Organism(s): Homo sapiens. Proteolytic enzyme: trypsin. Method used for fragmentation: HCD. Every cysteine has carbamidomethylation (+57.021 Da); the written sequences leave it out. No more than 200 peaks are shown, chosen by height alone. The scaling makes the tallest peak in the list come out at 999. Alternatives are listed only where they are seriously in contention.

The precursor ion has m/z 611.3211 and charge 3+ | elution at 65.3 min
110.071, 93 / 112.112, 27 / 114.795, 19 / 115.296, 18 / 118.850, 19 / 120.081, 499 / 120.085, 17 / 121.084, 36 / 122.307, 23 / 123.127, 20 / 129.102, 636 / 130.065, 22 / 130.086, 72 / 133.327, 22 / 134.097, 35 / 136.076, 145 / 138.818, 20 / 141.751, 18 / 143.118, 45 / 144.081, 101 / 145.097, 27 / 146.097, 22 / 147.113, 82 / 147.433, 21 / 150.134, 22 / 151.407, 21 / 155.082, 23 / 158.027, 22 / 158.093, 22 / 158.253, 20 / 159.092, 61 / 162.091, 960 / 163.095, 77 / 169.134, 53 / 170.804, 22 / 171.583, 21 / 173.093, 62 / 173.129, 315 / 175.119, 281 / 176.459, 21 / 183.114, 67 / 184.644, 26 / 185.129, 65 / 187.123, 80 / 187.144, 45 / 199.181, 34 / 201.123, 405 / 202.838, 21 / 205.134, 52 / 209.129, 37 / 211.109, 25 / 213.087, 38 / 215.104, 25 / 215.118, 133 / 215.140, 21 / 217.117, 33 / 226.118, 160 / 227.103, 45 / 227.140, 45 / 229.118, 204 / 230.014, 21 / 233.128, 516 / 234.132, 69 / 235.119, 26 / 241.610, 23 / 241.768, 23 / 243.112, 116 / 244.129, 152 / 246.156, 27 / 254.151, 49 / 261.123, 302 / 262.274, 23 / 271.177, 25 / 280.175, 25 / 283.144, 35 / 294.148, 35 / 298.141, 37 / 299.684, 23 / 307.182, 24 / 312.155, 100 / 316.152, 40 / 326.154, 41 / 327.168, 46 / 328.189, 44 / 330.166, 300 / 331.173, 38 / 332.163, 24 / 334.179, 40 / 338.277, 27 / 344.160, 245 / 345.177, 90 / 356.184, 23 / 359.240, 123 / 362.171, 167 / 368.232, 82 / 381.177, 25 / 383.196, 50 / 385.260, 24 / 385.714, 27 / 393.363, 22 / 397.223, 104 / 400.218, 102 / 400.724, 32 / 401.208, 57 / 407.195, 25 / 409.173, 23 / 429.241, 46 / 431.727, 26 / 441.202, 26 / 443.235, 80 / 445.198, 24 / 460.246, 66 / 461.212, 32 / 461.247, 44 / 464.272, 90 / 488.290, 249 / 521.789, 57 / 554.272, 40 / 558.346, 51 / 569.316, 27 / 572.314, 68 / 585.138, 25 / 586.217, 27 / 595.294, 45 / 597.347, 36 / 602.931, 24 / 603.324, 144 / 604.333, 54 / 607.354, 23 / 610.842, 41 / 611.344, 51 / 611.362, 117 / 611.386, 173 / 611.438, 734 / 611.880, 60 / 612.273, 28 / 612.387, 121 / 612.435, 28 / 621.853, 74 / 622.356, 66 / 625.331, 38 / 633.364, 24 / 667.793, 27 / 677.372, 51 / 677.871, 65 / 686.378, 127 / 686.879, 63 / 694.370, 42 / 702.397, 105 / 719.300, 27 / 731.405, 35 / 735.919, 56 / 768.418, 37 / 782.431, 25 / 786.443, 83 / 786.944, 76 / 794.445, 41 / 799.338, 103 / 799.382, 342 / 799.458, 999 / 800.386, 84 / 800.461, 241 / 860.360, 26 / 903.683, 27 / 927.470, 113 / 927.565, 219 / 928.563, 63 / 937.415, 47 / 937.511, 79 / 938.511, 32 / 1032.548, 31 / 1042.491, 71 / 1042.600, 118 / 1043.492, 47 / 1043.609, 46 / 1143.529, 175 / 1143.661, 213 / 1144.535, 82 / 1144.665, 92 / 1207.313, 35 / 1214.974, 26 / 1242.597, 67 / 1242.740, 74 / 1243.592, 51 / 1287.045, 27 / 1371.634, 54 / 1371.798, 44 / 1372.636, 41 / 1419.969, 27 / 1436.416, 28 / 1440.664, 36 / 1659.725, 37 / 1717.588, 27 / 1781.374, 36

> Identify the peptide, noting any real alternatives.
[Acetyl]-FATVEVTDKPVDEALR
Conf.: 99%

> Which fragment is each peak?
imm(F) (120.081), imm(F) isotope (121.084), y(1)-NH3 (158.093), a(1) (162.091), a(1) isotope (163.095), y(1) (175.119), a(2) (233.128), a(2) isotope (234.132), b(2)-H2O (243.112), b(2) (261.123), y(2)-NH3 (271.177), int. VTD-H2O (298.141), int. PVD (312.155), int. VTD (316.152), int. TDK-H2O (327.168), int. VEV (328.189), int. TVE (330.166), int. TVE isotope (331.173), a(3) (334.179), b(3)-H2O (344.160), int. TDK (345.177), y(3) (359.240), b(3) (362.171), y(7)++ (400.218), y(7)++ isotope (400.724), int. PVDE (441.202)

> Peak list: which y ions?
y1, y3 and y7.

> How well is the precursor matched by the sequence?
theoretical_mz=611.3194; error=+2.8 ppm.

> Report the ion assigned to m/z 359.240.
m/z: 359.240 | Ion: y(3) | Description: the last 3 residues (ALR), charge 1+

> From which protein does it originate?
Heme-binding protein 1 (HEBP1, Q9NRV9), residues 41 to 56.